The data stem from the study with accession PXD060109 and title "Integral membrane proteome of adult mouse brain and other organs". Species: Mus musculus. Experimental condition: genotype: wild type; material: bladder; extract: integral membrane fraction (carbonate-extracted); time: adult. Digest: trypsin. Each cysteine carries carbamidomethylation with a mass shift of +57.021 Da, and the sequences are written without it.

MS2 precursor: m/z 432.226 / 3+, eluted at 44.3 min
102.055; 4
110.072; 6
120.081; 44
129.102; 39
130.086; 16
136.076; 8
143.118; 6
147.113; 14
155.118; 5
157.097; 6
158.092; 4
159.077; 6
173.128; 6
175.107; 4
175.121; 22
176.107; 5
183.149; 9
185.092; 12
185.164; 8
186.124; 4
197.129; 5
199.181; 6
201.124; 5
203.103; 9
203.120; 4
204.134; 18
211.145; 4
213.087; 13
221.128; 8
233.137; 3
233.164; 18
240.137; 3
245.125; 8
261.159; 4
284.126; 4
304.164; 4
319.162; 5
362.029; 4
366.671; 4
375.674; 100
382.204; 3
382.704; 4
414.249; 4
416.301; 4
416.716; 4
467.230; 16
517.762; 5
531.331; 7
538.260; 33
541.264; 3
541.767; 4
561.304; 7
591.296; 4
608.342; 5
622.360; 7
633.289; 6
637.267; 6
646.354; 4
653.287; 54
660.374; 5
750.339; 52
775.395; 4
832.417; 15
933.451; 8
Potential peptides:
- IFTTGDVNKDGK (99%)
Modified residues: none
Formula: C56H91N15O20
Calculated monoisotopic mass: 1293.6565 Da
Explained intensity: 32%
Bonds covered: 10 of 11
Measured neutral mass: 1293.656 Da
Stretches of unproven order: N8-K9
Labelled peaks:
ion	m/z
y1 +K	147.113
y2 +G	204.134
y3 +D	319.162
y5 +NK	561.304
y6 +V	660.374
y7 +D	775.395
y8 +G	832.417
y8^2	416.716
y9 +T	933.451
y9^2	467.230
y10^2 +T	517.762
y11^2 +F	591.296
b2 +IF	261.159
y1-18	129.102
y1-17	130.086
y2-18	186.124
a2	233.164
F immonium	120.081